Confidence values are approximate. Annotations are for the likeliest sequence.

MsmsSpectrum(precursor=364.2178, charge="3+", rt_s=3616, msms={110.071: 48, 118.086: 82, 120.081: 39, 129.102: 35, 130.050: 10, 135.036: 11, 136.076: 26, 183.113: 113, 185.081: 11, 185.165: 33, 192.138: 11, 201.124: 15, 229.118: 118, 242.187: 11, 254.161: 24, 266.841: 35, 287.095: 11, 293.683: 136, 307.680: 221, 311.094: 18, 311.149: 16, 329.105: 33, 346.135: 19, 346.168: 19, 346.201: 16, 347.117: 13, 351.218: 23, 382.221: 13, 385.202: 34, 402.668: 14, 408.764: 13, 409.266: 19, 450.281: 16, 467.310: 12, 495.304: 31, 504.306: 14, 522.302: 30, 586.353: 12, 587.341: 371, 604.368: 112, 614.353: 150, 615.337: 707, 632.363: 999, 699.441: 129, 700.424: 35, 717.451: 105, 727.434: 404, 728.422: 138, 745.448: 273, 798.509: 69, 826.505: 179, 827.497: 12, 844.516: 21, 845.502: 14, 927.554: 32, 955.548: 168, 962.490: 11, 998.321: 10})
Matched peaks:
| m/z | ion |
|---|---|
| 632.363 | b5 |
| 615.337 | b5-17 |
| 727.434 | b6-18 |
| 745.448 | b6 |
| 307.680 | b5-18(2+) |
| 826.505 | b7-18 |
| 955.548 | b8-18 |
| 614.353 | b5-18 |
| 728.422 | b6-17 |
| 229.118 | y2-18 |
| 604.368 | a5 |
| 717.451 | a6 |
| 118.086 | y1 |
| 110.071 | Imm-H |
| 495.304 | b4 |
| 254.161 | internal-PR |
| 844.516 | b7 |
| 346.201 | y3 |
| 504.306 | internal-PRLH |
| 382.221 | b3 |
| 827.497 | b7-17 |
| 467.310 | a4 |
Candidate: QPRLHIVEV 99%
Formula: C49H83N15O13 | Calculated mass: 1089.6295 Da | Mass error: +1.9 ppm | Share of listed intensity explained: 73% | Cleavages seen: 6 of 8

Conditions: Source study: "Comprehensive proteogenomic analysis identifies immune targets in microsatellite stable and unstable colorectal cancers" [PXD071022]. Derived from Homo sapiens. Experimental condition: material: primary tumor tissue (colon); clinical group: colorectal adenocarcinoma; extract: HLA class I peptides (W6/32 immunoprecipitation). Digestion enzyme: none used. The instrument used was Orbitrap Ascend.